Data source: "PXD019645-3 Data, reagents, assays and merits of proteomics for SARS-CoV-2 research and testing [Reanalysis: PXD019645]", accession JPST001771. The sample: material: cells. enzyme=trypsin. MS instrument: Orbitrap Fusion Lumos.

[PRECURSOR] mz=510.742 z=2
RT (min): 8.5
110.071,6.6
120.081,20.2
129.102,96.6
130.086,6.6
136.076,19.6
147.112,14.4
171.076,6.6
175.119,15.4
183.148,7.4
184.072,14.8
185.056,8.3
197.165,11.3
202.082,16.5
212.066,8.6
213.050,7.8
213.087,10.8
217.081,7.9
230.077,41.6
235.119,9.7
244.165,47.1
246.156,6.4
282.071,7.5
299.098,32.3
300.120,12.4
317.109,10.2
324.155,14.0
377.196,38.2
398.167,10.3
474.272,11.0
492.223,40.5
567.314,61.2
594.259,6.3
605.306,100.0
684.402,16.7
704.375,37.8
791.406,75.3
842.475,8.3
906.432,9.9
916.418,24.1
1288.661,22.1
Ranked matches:
1. NDSVLDMAR (99%)
Molecular formula: C40H69N13O16S | Measured neutral mass: 1019.469 Da | Residues whose order the peaks leave open: none
Fragment ions:
110.071,6.6 ?
120.081,20.2 ?
129.102,96.6 ?
130.086,6.6 ?
136.076,19.6 ?
147.112,14.4 ?
171.076,6.6 ?
175.119,15.4 y(1)
183.148,7.4 ?
184.072,14.8 ?
185.056,8.3 ?
197.165,11.3 ?
202.082,16.5 a(2)
212.066,8.6 b(2)-H2O
213.050,7.8 b(2)-NH3
213.087,10.8 ?
217.081,7.9 ?
230.077,41.6 b(2)
235.119,9.7 ?
244.165,47.1 ?
246.156,6.4 y(2)
282.071,7.5 ?
299.098,32.3 b(3)-H2O
300.120,12.4 ?
317.109,10.2 b(3)
324.155,14.0 ?
377.196,38.2 y(3)
398.167,10.3 b(4)-H2O
474.272,11.0 ?
492.223,40.5 y(4)
567.314,61.2 ?
594.259,6.3 ?
605.306,100.0 y(5)
684.402,16.7 ?
704.375,37.8 y(6)
791.406,75.3 y(7)
842.475,8.3 ?
906.432,9.9 y(8)
916.418,24.1 ?
1288.661,22.1 ?